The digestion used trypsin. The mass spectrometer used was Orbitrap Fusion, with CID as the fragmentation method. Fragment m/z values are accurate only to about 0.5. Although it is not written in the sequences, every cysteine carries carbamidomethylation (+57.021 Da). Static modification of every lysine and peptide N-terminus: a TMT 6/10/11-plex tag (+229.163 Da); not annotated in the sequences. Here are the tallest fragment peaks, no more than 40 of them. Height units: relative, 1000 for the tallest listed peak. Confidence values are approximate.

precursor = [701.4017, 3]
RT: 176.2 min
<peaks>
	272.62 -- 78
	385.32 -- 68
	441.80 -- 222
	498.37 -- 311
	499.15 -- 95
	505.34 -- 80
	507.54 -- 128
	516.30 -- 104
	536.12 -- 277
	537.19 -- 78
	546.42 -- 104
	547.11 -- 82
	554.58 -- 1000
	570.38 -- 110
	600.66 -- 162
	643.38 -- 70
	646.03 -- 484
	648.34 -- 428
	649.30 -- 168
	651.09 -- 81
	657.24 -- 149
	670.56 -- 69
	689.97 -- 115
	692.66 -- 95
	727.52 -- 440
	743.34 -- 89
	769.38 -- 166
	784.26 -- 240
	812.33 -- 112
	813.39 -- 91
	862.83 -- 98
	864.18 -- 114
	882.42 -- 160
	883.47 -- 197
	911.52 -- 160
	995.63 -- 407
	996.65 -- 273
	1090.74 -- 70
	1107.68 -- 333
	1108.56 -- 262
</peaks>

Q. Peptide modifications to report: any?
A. No, none.

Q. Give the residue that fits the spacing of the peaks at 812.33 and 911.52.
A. Gap 99.19: valine (V), residue mass 99.07.

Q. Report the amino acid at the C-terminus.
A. Arginine, written R.

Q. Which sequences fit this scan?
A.
#1 LTPLDLLPVVYLCSNR (confident)

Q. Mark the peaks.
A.
mz,ion
536.12,y4
812.33,y6
911.52,y7
1107.68,y9
554.58,y9(2+)
769.38,b5
385.32,b5(2+)
882.42,b6
441.80,b6(2+)
995.63,b7
498.37,b7(2+)
547.11,b8(2+)
646.03,b10(2+)
727.52,b11(2+)
784.26,b12(2+)
864.18,b13(2+)
537.19,y4 13C
996.65,b7 13C
1108.56,y9 13C

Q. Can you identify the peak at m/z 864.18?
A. The peak at m/z 864.18 is b13(2+): the first 13 residues (LTPLDLLPVVYLC), charge 2+.

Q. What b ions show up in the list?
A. b5, b6, b7, b8, b10, b11, b12 and b13.

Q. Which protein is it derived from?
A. DNA ligase (PAPYR_788, A0ABQ8UXC2), residues 836 to 851.